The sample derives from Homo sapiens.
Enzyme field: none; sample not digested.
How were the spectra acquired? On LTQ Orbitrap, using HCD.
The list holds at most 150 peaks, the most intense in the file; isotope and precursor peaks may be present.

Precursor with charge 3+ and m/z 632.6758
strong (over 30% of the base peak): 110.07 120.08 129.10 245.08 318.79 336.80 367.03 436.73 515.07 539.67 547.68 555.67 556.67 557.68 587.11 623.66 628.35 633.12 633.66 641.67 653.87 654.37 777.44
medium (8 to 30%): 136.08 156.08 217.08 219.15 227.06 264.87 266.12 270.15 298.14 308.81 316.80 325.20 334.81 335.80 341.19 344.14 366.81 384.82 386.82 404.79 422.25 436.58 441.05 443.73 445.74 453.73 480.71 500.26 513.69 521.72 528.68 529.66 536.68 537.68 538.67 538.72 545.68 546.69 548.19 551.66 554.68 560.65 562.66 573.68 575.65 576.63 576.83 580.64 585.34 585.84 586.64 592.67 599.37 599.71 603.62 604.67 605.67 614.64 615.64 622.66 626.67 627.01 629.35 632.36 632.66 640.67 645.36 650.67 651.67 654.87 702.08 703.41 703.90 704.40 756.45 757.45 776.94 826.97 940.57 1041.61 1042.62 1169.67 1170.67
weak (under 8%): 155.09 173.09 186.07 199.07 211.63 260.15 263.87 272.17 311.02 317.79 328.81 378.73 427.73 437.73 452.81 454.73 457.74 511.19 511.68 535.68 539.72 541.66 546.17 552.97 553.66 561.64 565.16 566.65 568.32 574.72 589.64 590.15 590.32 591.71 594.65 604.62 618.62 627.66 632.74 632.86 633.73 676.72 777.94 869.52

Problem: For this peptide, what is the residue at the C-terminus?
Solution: It is arginine (R).

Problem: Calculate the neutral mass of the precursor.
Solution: 1895.006 Da, calculated as (m/z − 1.00728) × 3.

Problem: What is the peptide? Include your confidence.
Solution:
1. EDVFVHQTAIKKNNPR: firm, 99%

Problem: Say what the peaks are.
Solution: 110.07 is immonium H; 120.08 is immonium F; 217.08 is a2; 227.06 is b2-H2O; 245.08 is b2; 272.17 is y2; 344.14 is b3; 378.73 is y6++; 500.26 is y4; 576.83 is y10-NH3++; 585.34 is y10++; 585.84 is y10++ M+1; 626.67 is precursor-H2O+++; 627.01 is precursor-H2O+++ M+1; 628.35 is y5; 629.35 is y5 M+1; 645.36 is y11-NH3++; 653.87 is y11++; 654.37 is y11++ M+1; 654.87 is y11++ M+2; 703.41 is y12++; 703.90 is y12++ M+1; 704.40 is y12++ M+2; 756.45 is y6; 757.45 is y6 M+1; 776.94 is y13++; 777.44 is y13++ M+1; 777.94 is y13++ M+2; 869.52 is y7; 940.57 is y8; 1041.61 is y9; 1042.62 is y9 M+1; 1169.67 is y10; 1170.67 is y10 M+1

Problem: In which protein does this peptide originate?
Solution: Y-box-binding protein 1 (YBX1, P67809), residues 82 to 97; number of other genes with the same peptide: 1.

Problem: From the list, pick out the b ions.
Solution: b2 and b3.

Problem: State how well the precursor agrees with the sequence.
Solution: With a calculated m/z of 632.6744, the error comes to +2.2 ppm.

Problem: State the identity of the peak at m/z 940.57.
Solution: At m/z 940.57: y8, corresponding to the last 8 residues (AIKKNNPR), charge 1+.